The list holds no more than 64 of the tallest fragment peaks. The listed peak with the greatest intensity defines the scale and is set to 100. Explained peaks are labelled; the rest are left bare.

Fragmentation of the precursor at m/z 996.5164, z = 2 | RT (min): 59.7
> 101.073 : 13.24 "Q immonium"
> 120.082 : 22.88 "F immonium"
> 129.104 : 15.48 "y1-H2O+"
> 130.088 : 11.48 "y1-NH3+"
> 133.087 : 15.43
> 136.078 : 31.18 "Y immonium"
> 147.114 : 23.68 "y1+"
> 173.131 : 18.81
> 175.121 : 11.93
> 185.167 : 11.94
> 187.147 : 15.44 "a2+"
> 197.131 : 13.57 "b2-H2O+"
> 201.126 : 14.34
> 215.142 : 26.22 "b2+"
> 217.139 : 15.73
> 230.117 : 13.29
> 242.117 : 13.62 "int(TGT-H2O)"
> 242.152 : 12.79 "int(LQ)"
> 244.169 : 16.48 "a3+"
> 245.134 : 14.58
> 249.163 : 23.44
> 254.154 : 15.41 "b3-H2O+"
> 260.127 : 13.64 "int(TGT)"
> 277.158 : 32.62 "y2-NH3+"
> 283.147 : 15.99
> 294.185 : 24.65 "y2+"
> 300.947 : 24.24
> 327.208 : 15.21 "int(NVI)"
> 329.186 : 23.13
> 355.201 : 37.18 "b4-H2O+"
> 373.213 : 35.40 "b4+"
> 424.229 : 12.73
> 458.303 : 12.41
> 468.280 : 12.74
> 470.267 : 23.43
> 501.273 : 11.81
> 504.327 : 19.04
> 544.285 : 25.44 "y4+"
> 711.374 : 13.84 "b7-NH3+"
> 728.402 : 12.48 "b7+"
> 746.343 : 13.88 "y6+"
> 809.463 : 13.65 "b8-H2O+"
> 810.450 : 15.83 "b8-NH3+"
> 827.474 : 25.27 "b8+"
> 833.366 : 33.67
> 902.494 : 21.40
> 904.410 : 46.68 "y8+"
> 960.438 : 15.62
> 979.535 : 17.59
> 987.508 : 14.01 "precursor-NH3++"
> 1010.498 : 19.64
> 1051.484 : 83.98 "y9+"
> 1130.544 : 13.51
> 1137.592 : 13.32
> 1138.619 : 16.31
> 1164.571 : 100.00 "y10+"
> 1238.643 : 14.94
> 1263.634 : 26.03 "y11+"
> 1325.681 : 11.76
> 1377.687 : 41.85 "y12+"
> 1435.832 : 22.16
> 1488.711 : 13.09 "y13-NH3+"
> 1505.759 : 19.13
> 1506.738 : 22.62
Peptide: ITGTLQNVIFASSDSYFK isolated at M+1
Certainty: 90%
Formula: C91H139N21O29
Calculated monoisotopic mass: 1990.0048 Da
Bond coverage: 11 of 17
Observed mass: 1991.018 Da (M+1 peak)
Residues whose order the peaks leave open: I1-T2, G3-T4, L5-Q6, A11-S12, S13-D14, S15-Y16

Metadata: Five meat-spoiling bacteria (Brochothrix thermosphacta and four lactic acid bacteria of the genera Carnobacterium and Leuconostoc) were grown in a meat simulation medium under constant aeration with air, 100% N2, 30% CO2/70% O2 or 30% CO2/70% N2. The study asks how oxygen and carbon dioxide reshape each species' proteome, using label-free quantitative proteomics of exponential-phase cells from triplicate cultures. Experimental condition: material: bacterial cells; medium: meat simulation medium; time: exponential growth phase. The protease here was trypsin. Precursors were fragmented using HCD; instrument: Q Exactive HF-X.